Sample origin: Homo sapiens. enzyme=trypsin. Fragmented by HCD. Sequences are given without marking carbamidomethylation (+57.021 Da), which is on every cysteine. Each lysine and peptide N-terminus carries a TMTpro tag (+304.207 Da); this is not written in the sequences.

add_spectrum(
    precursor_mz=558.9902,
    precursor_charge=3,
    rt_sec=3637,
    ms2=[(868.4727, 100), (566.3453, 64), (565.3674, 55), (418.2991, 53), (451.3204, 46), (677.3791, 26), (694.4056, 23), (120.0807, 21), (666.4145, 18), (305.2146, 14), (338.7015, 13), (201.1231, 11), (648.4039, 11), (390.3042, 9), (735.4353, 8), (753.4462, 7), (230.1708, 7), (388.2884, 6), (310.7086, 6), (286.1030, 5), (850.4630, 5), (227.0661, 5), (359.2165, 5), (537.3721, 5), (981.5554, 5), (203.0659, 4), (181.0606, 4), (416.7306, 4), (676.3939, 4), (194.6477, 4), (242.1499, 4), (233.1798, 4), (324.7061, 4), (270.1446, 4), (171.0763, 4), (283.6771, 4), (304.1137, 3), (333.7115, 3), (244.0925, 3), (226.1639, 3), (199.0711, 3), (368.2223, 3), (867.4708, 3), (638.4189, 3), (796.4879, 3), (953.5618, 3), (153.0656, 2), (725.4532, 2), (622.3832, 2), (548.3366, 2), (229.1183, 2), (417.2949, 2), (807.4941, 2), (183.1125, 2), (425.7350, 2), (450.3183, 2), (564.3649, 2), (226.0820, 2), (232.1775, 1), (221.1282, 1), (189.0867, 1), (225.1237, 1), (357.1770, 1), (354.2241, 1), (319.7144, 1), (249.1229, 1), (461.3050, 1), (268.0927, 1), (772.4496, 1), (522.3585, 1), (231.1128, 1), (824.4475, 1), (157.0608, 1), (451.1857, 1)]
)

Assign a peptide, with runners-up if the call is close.
LFTSDLQDK, 0.99

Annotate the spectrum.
{"868.47": "b5", "566.35": "y2", "565.37": "b2", "418.30": "b1", "451.32": "y1", "677.38": "y3-NH3", "694.41": "y3", "120.08": "imm F", "666.41": "b3", "305.21": "cleaved tag", "338.70": "y3-H2O++", "201.12": "internal-DL-CO", "648.40": "b3-H2O", "390.30": "a1", "735.44": "b4-H2O", "753.45": "b4", "286.10": "internal-TSD-H2O", "850.46": "b5-H2O", "537.37": "a2", "981.56": "b6", "203.07": "internal-SD", "676.39": "y3-H2O", "242.15": "internal-LQ", "171.08": "internal-TS-H2O", "283.68": "y2++", "304.11": "internal-TSD", "244.09": "internal-QD", "226.16": "y1++", "638.42": "a3", "953.56": "a6", "725.45": "a4", "548.34": "y2-H2O", "229.12": "internal-DL", "807.49": "y4", "221.13": "internal-FT-CO", "189.09": "internal-TS", "357.18": "internal-DLQ", "249.12": "internal-FT", "231.11": "internal-FT-H2O", "451.19": "internal-FTSD"}

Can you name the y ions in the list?
y1, y2, y3 and y4.

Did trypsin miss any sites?
Count: 0.

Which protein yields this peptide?
Nucleoporin Nup37 (NUP37, Q8NFH4), residues 106 to 114.

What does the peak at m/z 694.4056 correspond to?
The signal at m/z 694.4056 corresponds to y3, namely the last 3 residues (QDK), charge 1+.